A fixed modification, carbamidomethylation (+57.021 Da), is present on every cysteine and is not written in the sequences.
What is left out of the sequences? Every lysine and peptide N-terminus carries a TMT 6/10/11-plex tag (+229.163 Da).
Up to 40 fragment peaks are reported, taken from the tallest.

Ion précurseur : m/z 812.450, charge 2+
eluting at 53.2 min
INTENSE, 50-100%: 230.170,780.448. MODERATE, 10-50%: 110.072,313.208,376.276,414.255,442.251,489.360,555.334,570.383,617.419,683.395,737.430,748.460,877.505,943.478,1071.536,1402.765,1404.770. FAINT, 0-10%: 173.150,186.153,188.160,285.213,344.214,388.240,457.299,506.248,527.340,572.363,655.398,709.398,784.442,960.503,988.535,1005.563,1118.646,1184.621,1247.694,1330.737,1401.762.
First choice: M[Oxidation]ELQEMQLK
Confidence: 99%
Modified residues: oxidation on M1; Chemical formula: C64[13C]8H124N14[15N]2O21S2; Calculated mass: 1622.8777 Da; Explained intensity: 67%; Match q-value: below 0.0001; Source protein: Tropomyosin beta chain (Tpm2, P58774); Position in protein: 141-149; Taxon: Mus musculus; Measured neutral mass: 1622.885 Da
Matched peaks: 230.170 whole tag, 376.276 y1, 442.251 b2-CH4SO, 489.360 y2, 506.248 b2, 555.334 b3-CH4SO, 617.419 y3, 683.395 b4-CH4SO, 748.460 y4, 780.448 precursor-CH4SO²⁺, 877.505 y5, 943.478 b6-CH4SO, 988.535 y6-NH3, 1005.563 y6, 1071.536 b7-CH4SO, 1118.646 y7, 1184.621 b8-CH4SO, 1247.694 y8

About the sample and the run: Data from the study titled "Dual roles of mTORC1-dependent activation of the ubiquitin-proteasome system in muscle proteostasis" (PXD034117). The sample was obtained from Mus musculus. Recorded for this sample: material: skeletal muscle. Digestion was done with trypsin. What were the spectra measured on? Q Exactive HF.